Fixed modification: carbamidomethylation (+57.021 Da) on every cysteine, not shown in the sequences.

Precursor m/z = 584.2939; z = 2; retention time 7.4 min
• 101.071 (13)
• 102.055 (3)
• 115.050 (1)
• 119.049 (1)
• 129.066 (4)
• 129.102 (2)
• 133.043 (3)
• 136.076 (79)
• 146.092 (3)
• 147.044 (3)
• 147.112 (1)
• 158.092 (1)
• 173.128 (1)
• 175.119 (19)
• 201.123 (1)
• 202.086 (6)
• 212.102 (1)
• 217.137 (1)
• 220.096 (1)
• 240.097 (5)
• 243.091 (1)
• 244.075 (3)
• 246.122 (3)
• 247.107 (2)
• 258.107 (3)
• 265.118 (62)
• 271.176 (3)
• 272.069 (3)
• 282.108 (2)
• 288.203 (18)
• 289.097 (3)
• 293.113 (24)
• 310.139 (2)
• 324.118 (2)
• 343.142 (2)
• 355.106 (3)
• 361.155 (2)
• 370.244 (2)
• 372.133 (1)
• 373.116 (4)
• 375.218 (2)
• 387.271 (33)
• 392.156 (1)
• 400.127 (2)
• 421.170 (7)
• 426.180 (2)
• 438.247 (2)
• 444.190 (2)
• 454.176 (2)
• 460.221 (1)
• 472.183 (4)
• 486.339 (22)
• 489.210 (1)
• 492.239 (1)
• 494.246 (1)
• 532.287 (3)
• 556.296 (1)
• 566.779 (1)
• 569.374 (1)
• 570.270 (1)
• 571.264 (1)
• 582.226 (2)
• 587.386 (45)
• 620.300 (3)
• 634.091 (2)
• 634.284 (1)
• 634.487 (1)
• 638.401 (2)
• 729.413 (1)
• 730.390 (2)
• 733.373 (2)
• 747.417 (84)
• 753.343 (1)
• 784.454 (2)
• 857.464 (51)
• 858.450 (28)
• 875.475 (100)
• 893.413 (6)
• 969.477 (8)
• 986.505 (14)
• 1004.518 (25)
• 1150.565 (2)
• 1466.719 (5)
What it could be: {"YEQCTVVLR": "confident, 99%"}
Modified residues: only the fixed ones
Molecular formula: C50H82N14O16S
Share of listed intensity explained: 85%
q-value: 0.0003
Precursor neutral mass: 1166.573 Da
Order taken from the database: none
Interpreted peaks:
* 175.119 = y1
* 288.203 = y2
* 387.271 = y3
* 486.339 = y4
* 587.386 = y5
* 747.417 = y6
* 875.475 = y7
* 1004.518 = y8
* 293.113 = b2
* 421.170 = b3
* 158.092 = y1-NH3
* 271.176 = y2-NH3
* 370.244 = y3-NH3
* 569.374 = y5-H2O
* 729.413 = y6-H2O
* 730.390 = y6-NH3
* 857.464 = y7-H2O
* 858.450 = y7-NH3
* 986.505 = y8-H2O
* 494.246 = y8-NH3++
* 265.118 = a2
* 173.128 = TV-CO internal
* 201.123 = TV internal
* 240.097 = EQ-H2O internal
* 258.107 = EQ internal
* 289.097 = QC internal
* 343.142 = CTV-H2O internal
* 361.155 = CTV internal
* 460.221 = CTVV internal
* 489.210 = QCTV internal
* 101.071 = immonium Q
* 102.055 = immonium E
* 133.043 = immonium C(cam)
* 136.076 = immonium Y

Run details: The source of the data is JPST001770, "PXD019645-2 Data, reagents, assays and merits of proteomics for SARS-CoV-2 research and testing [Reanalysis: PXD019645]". The sample was digested using trypsin. Spectra from Orbitrap Fusion Lumos.